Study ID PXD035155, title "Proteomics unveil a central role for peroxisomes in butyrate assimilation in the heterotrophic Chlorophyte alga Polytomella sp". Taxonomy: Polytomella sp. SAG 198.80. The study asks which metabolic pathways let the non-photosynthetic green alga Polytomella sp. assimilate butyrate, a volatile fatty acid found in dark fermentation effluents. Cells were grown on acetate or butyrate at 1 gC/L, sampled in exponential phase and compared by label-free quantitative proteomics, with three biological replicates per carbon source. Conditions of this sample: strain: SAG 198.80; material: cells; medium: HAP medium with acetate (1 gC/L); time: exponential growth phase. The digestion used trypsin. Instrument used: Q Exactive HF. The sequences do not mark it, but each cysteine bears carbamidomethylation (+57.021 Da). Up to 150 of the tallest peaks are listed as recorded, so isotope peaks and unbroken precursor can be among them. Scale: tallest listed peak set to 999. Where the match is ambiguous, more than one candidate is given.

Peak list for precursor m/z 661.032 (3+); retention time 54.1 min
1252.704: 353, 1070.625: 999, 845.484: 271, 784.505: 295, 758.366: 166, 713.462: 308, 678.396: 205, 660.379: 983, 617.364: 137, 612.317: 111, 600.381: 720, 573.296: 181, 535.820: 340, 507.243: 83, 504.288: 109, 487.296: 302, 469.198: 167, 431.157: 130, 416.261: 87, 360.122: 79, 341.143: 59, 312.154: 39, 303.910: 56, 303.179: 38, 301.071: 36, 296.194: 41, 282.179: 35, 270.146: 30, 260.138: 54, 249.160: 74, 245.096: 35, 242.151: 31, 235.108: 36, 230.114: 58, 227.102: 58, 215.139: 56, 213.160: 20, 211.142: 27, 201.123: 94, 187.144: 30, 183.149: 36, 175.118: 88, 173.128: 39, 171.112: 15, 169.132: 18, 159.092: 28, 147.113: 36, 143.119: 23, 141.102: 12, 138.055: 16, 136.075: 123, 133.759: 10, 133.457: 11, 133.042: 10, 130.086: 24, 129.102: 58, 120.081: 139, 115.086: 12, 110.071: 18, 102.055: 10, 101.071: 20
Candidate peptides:
#1 TWTQLVPENQAILALAGR: 90%
Molecular formula: C89H145N25O26
Backbone bonds with an ion: 8 of 17
Measured neutral mass: 1980.074 Da
Order not fixed by the main ion series: T1-V6, P7-Q10, A16-G17
Fragment annotation: 101.071 [immonium Q], 102.055 [immonium E], 159.092 [immonium W], 175.118 [y1], 242.151 [internal LAG], 260.138 [a2], 303.179 [y3], 341.143 [internal PEN], 416.261 [y4], 487.296 [y5], 600.381 [y6], 612.317 [b5-H2O], 713.462 [y7], 784.505 [y8], 1252.704 [y12]